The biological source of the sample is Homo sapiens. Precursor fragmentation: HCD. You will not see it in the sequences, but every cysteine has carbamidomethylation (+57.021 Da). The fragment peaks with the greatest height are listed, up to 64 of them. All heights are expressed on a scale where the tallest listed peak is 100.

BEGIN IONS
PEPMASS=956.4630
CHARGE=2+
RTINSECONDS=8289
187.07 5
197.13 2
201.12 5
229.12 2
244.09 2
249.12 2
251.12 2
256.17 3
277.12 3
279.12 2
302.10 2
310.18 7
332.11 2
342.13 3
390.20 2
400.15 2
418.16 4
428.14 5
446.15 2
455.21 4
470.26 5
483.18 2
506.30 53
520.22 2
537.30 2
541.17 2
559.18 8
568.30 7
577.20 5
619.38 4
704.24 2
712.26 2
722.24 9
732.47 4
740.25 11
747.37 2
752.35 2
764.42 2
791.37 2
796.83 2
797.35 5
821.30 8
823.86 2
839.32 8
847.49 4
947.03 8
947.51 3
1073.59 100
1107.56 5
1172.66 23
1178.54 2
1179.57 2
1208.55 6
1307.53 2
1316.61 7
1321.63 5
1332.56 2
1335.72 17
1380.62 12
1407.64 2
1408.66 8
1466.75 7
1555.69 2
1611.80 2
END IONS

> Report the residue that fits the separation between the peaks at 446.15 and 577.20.
Between the peaks lies a gap of 131.05, matching methionine (M), for which the residue mass is 131.04.

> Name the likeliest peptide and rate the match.
DGEGSMYVPEDLLPVYK
Probability correct: 99%

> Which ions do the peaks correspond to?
{"187.07": "internal GE", "197.13": "internal VP", "201.12": "internal DL-CO", "229.12": "internal DL", "244.09": "internal GEG", "302.10": "b3", "310.18": "y2", "342.13": "internal PED", "418.16": "a5", "428.14": "b5-H2O", "446.15": "b5", "455.21": "internal PEDL", "506.30": "y4", "537.30": "y9++", "559.18": "b6-H2O", "568.30": "internal PEDLL", "577.20": "b6", "619.38": "y5", "712.26": "a7", "722.24": "b7-H2O", "732.47": "y6", "740.25": "b7", "821.30": "b8-H2O", "839.32": "b8", "847.49": "y7", "1073.59": "y9", "1172.66": "y10", "1335.72": "y11", "1466.75": "y12"}